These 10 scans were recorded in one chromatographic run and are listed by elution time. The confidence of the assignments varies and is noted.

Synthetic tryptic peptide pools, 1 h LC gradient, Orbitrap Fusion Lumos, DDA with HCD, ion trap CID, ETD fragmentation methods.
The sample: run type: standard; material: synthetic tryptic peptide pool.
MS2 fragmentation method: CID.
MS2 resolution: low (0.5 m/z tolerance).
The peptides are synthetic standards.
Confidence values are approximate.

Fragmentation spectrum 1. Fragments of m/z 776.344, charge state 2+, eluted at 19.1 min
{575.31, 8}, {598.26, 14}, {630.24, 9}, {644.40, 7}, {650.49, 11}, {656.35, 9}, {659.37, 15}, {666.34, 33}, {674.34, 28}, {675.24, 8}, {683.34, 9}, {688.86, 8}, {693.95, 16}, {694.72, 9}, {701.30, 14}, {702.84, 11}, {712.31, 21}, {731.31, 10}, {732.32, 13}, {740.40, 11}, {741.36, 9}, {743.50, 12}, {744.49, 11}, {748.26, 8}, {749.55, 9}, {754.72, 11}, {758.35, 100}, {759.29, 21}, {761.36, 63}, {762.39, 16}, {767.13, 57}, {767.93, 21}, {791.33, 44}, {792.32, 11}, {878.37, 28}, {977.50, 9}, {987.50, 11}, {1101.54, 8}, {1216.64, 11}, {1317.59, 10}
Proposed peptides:
- YGPEKVSPENDTSE - near certain, 99%
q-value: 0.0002
Specificity: one end was not made by the enzyme
Fragment ions: b5 = 575.31; b6-18 = 656.35; b12(2+) = 659.37; y12(2+) = 666.34; b6 = 674.34; b6 13C = 675.24; b13(2+) = 702.84; b7 = 761.36; b7 13C = 762.39; precursor-18(2+) = 767.13; y7 = 791.33; y7 13C = 792.32; y8 = 878.37; y9 = 977.50; b9 = 987.50; b10 = 1101.54; b11 = 1216.64; b12 = 1317.59

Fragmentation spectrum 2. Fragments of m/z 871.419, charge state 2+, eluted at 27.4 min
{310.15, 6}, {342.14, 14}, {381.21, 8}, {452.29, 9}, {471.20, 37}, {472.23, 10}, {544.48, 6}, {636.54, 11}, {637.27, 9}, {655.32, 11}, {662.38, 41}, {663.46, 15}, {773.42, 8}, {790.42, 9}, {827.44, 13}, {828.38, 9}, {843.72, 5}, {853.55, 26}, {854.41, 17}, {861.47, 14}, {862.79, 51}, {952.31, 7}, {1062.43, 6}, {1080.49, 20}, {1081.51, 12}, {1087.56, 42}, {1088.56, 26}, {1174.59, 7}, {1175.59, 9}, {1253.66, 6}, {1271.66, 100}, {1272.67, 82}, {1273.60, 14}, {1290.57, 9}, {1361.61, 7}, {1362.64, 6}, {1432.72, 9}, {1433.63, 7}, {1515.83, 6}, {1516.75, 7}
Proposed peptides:
- PEDEPSPEAQPIAAYK - near certain, 99%
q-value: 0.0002
Specificity: one end was not made by the enzyme
Fragment ions: y2 = 310.15; b3 = 342.14; y3 = 381.21; y4 = 452.29; b4 = 471.20; b4 13C = 472.23; y10(2+) = 544.48; y12(2+) = 636.54; b6-18 = 637.27; b6 = 655.32; y6 = 662.38; y6 13C = 663.46; y7-17 = 773.42; y7 = 790.42; y8 = 861.47; precursor-18(2+) = 862.79; b9 = 952.31; b10-18 = 1062.43; b10 = 1080.49; b10 13C = 1081.51; y10 = 1087.56; y10 13C = 1088.56; y11 = 1174.59; y12-18 = 1253.66; y12 = 1271.66; y12 13C = 1272.67; b12 = 1290.57; b13 = 1361.61; b13 13C = 1362.64; b14 = 1432.72; b14 13C = 1433.63; y14 = 1515.83; y14 13C = 1516.75

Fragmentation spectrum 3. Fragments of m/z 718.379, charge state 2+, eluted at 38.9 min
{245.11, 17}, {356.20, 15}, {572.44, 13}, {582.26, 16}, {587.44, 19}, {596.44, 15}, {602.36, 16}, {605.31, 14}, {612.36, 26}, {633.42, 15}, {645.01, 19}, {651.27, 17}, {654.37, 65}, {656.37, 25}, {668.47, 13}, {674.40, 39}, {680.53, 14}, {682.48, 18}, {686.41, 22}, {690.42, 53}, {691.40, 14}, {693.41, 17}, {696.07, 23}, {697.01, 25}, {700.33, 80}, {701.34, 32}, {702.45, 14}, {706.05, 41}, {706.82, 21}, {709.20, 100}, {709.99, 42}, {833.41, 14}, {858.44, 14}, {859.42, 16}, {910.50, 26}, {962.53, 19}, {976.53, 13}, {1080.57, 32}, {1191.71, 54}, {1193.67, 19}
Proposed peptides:
- NQLGLSLQSHLPE - near certain, 99%
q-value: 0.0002
Specificity: one end was not made by the enzyme
Fragment ions: y2 = 245.11; b3 = 356.20; y5 = 582.26; b11(2+) or b6-17 = 596.44; b12(2+) = 645.01; y6-17 = 693.41; precursor-18(2+) = 709.20; y8 = 910.50; y10 = 1080.57; b11 = 1191.71; y11 = 1193.67

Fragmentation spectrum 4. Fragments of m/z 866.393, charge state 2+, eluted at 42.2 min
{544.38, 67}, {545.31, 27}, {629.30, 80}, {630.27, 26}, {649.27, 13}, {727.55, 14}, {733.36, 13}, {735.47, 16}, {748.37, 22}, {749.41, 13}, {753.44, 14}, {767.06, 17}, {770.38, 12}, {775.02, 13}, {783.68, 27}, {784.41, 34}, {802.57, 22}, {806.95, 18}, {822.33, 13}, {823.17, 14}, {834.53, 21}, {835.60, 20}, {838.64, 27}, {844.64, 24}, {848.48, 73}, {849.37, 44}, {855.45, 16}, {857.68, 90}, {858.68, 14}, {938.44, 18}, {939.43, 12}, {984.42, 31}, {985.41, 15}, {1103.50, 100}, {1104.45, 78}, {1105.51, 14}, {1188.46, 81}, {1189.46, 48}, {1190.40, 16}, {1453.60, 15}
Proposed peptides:
- IEEEQPEEGM[+15.9949]PPAIF - very likely, 90%
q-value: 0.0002
Specificity: one end was not made by the enzyme
Fragment ions: y5 = 544.38; y5 13C = 545.31; b5 = 629.30; b5 13C = 630.27; y7 = 748.37; y7 13C = 749.41; b7 = 855.45; precursor-18(2+) = 857.68; b8 = 984.42; b8 13C = 985.41; y10 = 1103.50; y10 13C = 1104.45; b10 = 1188.46; b10 13C = 1189.46; b13 = 1453.60

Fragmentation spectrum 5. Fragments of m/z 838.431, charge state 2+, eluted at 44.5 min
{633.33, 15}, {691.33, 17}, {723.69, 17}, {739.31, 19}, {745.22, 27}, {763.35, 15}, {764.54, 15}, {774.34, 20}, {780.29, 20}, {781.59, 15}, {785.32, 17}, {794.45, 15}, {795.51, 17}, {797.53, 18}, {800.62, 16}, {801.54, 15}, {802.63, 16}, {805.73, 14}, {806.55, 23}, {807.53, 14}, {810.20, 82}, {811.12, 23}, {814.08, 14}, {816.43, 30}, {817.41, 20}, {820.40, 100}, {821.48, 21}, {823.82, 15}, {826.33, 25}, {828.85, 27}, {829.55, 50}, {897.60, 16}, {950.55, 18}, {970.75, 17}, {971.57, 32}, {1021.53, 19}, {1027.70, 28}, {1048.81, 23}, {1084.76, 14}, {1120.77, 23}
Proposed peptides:
- AAQVGEVALGFWGQDK - toss-up, 45%
Fragment ions: y5 = 633.33; y6-17 = 763.35; y6 = 780.29; y7-17 = 820.40; precursor-18(2+) = 829.55; y8 = 950.55; y9 = 1021.53; y10 = 1120.77

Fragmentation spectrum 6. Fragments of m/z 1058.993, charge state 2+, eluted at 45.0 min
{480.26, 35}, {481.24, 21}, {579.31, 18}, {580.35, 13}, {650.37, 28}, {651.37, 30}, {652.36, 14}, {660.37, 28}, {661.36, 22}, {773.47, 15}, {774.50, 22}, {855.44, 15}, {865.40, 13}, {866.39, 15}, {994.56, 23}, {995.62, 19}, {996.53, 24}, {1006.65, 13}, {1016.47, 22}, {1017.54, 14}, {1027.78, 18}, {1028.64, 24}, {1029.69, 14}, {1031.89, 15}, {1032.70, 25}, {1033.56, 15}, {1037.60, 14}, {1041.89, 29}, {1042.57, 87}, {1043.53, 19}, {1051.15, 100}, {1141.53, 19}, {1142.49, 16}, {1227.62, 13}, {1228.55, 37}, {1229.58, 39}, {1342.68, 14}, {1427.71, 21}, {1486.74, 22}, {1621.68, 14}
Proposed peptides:
- QGSSSGEGSLSFEDVAVGFTR - very likely, 90%
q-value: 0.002
Specificity: one end was not made by the enzyme
Fragment ions: y4 = 480.26; y5 = 579.31; y6 = 650.37; y11 = 1227.62; y13 = 1427.71

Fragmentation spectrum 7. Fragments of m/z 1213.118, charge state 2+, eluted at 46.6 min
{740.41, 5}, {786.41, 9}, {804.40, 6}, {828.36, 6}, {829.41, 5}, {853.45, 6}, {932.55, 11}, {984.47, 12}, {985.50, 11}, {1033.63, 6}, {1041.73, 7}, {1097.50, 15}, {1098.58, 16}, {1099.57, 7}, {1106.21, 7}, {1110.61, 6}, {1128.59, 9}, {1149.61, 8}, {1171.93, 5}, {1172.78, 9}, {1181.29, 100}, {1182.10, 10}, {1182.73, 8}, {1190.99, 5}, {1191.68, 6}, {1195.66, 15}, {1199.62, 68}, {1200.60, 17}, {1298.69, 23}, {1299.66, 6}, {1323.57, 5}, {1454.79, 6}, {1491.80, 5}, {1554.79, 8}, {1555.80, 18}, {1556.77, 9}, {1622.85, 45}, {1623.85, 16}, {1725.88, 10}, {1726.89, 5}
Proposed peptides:
- TLEENLGITIQ[+0.9840]DIGVGKDFM[+15.9949]SK - likely, 75%
Fragment ions: b7-17 = 740.41; y7 = 828.36; b8-17 = 853.45; y9 = 984.47; y19(2+) = 1041.73; y10 = 1097.50; y20(2+) = 1106.21; b11-18 or y11-17 = 1195.66; y12-18 = 1323.57; y13 = 1454.79; y14 = 1555.80; y14 13C = 1556.77; y16 = 1725.88; y16 13C = 1726.89

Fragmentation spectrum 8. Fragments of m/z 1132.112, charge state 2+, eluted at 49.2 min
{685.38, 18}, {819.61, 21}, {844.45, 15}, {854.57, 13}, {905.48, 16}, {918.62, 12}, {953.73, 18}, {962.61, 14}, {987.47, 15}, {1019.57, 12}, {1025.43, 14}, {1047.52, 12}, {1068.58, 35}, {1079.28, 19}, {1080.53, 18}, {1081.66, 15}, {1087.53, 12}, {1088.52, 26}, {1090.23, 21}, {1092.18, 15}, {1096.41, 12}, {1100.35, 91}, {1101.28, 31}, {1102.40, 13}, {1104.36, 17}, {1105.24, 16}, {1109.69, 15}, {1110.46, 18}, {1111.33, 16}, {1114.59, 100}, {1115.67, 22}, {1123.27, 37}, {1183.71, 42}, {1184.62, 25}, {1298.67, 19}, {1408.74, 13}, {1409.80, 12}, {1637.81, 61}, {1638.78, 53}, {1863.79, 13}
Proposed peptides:
- LLSAGALPNQDPVNC[+57.0215]LQIALR - toss-up, 60%
Fragment ions: y14(2+) = 819.61; y8 = 987.47; y9-18 = 1068.58; precursor-18(2+) = 1123.27; y10 = 1183.71; y10 13C = 1184.62; y11 = 1298.67; y12-18 = 1408.74; y12-18 13C = 1409.80; y14 = 1637.81; y14 13C = 1638.78

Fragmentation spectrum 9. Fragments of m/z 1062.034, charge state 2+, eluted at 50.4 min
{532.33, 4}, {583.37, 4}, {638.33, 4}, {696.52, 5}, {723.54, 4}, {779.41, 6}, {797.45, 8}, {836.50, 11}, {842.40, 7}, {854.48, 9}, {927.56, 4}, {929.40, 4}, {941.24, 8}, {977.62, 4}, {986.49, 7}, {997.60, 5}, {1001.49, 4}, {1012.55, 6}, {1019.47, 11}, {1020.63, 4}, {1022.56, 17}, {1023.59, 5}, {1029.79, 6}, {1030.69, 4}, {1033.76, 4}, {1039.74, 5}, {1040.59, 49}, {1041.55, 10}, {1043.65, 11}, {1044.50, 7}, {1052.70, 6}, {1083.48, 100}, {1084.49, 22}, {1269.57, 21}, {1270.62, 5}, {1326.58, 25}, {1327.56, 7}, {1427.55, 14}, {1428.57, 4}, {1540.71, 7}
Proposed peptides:
- GDVVIVLTGWPRGSGFTNTM[+15.9949] - likely, 65%
- GDVVIVLTGWRPGSGFTNTM[+15.9949] - long shot, 5%
These differ by one swap of neighbours.
Fragment ions for the first candidate: b6 = 583.37; b7 = 696.52; b8-18 = 779.41; b8 = 797.45; b9-18 = 836.50; b9 = 854.48; y9 = 986.49; a10 = 1012.55; b10-18 = 1022.56; y19(2+) = 1033.76; b10 = 1040.59; b10 13C = 1041.55; y10 = 1083.48; y10 13C = 1084.49; y11 = 1269.57; y11 13C = 1270.62; y12 = 1326.58; y12 13C = 1327.56; y13 = 1427.55; y13 13C = 1428.57; y14 = 1540.71

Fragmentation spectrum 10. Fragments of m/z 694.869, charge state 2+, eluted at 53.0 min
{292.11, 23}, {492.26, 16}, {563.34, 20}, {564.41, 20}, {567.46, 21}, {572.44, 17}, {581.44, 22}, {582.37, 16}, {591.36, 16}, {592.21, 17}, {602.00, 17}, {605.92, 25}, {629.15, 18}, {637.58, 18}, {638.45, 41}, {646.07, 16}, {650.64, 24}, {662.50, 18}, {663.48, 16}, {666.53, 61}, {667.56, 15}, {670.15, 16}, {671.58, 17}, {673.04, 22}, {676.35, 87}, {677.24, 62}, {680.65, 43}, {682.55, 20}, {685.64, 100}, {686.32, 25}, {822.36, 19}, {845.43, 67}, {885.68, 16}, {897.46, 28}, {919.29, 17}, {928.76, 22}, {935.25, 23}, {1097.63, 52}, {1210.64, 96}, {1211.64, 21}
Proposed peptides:
- IPTAALGC[+57.0215]ISLLC[+57.0215] - very likely, 90%
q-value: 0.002
Specificity: one end was not made by the enzyme
Fragment ions: y2 = 292.11; y4 = 492.26; b6 = 567.46; precursor-18(2+) = 685.64; y7 = 822.36; b9 = 897.46; b11 = 1097.63; b12 = 1210.64; b12 13C = 1211.64